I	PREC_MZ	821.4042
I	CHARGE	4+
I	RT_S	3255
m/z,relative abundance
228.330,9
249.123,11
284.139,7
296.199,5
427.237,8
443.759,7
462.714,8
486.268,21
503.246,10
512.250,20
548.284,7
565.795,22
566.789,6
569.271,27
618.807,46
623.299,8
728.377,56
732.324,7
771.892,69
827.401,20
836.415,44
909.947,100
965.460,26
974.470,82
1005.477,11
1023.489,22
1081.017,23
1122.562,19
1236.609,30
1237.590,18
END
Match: VPVMVGHSESVNVEFESPLDEDEAREILR (confidence 90%)
Modified residues: none
Elemental formula: C141H224N38O50S
Calculated mass: 3281.5874 Da
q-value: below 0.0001
Source protein: Aspartate-semialdehyde dehydrogenase (asd, A0A0H3C356)
Location: 235-263
Taxon: Caulobacter vibrioides
Neutral mass: 3281.588 Da
Order not shown by the fragments: V1-V3, V5-S10, P18-D20, E21-D22, E23-R29
Assigned peaks: y15 2+ (909.95) | y16 2+ (974.47) | y13 2+ (771.89) | y12 2+ (728.38) | b12 2+ (618.81) | y14 2+ (836.42) | b12 (1236.61) | y16-H2O 2+ (965.46) | y18 2+ (1081.02) | y9 2+ (565.80) | b10 (1023.49) | y14-H2O 2+ (827.40) | b10 2+ (512.25) | b11 (1122.56) | b10-H2O (1005.48) | b10-H2O 2+ (503.25) | b4 (427.24) | y7 2+ (443.76) | b3 (296.20)

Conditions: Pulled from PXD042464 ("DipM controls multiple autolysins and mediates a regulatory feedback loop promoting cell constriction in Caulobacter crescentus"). The sample was taken from Caulobacter vibrioides. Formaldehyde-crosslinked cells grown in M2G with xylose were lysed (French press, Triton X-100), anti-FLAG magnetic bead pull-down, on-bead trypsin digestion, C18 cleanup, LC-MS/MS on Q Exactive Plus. Recorded for this sample: strain: NA1000 derivative; material: cells; extract: anti-FLAG co-immunoprecipitation after formaldehyde crosslinking. Proteolysis: trypsin. Instrument: Q Exactive Plus; fragmentation: HCD.